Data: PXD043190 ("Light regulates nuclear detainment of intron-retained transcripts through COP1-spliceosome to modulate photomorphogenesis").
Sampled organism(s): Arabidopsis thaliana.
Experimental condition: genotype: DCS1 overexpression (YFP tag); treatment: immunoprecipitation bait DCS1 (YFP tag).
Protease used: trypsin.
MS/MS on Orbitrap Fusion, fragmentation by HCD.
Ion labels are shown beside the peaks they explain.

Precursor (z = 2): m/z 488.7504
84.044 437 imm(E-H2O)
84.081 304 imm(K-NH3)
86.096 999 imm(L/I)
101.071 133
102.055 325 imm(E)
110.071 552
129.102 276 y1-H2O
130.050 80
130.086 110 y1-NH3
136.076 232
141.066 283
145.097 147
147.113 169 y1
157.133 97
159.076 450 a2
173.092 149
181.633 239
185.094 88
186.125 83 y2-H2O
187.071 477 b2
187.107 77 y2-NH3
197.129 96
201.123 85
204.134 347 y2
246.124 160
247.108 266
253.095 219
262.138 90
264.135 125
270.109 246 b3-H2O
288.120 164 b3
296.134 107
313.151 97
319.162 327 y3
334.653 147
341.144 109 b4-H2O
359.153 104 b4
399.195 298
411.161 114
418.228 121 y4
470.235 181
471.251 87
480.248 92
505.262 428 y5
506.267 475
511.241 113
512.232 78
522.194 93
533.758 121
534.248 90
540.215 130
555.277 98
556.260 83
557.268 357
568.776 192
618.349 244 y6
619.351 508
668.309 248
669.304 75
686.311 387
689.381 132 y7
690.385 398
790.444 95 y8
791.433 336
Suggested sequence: GETAISVDGK
How sure: 99%
Other candidates: none in contention
Theoretical neutral mass: 975.4873 Da
Precursor error: -1.1 ppm
Matched intensity: 43%
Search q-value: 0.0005
Peptide ends: one end was not made by the enzyme
Order not shown by the fragments: G1-E2